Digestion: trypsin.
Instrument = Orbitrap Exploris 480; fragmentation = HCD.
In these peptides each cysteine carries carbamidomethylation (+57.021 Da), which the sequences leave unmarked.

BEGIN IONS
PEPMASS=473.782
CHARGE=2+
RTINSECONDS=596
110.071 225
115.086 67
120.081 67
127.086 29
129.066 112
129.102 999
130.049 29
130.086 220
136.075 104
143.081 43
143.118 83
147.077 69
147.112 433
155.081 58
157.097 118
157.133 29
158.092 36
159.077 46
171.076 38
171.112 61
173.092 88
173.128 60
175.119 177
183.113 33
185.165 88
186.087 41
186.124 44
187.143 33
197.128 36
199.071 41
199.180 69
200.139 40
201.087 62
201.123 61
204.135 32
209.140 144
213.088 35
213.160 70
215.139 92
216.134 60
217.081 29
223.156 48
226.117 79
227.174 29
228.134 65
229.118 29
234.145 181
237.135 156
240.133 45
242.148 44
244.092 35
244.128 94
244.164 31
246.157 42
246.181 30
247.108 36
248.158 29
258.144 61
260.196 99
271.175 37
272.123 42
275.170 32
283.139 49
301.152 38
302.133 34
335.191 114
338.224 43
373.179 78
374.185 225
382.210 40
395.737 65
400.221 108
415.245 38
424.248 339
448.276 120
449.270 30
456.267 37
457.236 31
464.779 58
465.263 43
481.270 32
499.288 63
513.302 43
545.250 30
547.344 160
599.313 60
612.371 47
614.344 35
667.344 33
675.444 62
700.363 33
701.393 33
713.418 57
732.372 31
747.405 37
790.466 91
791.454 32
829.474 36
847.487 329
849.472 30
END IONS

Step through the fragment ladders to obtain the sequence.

With m/z 473.782 and charge 2+, the precursor has a neutral mass of 945.549 Da.

y series from the C-terminal end, starting value H2O + H+ (19.018):
y1 147.112: +128.094 = K
y2 234.145: +87.033 = S
y3 335.191: +101.046 = T
y4 448.276: +113.085 = L/I
y5 547.344: +99.068 = V
y6 675.444: +128.100 = K
y7 790.466: +115.022 = D
y8 847.487: +57.021 = G
Delta mass, final y ion to intact peptide (MH+): 99.07 = V

b series | from N-terminus | start H+ (1.007):
b? 157.097: +156.090 = perhaps R, or G + V (order unknown)
b? 272.123: +115.026 = D
b? 400.221: +128.098 = K
b? 499.288: +99.067 = V
b? 612.371: +113.083 = L/I
b? 713.418: +101.047 = T
Interval from the last b ion to the full peptide (MH+ less H2O): 215.13 = perhaps K + S (order unknown)

The matched peptide reads VGDKVLTSK and has a calculated mass of 945.549 Da. The mass differences alone cannot distinguish L from I.

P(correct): 0.99
Fragment matches:
- y1 +K, 147.112
- y2 +S, 234.145
- y3 +T, 335.191
- y4 +L, 448.276
- y5 +V, 547.344
- y6 +K, 675.444
- y6²⁺, 338.224
- y7 +D, 790.466
- y7²⁺, 395.737
- y8 +G, 847.487
- y8²⁺, 424.248
- b2 +VG, 157.097
- b3 +D, 272.123
- b4 +K, 400.221
- b5 +V, 499.288
- b6 +L, 612.371
- b7 +T, 713.418
- y1-NH3, 130.086
- y2-H2O, 216.134
- y8-H2O, 829.474
- y8-H2O²⁺, 415.245
- b4-H2O, 382.210
- a2, 129.102
- a3, 244.128
- prec-H2O²⁺, 464.779
- int VL-CO, 185.165
- int LT-CO, 187.143
- int LT-H2O, 197.128
- int VL, 213.160
- int LT, 215.139
- int GDK, 301.152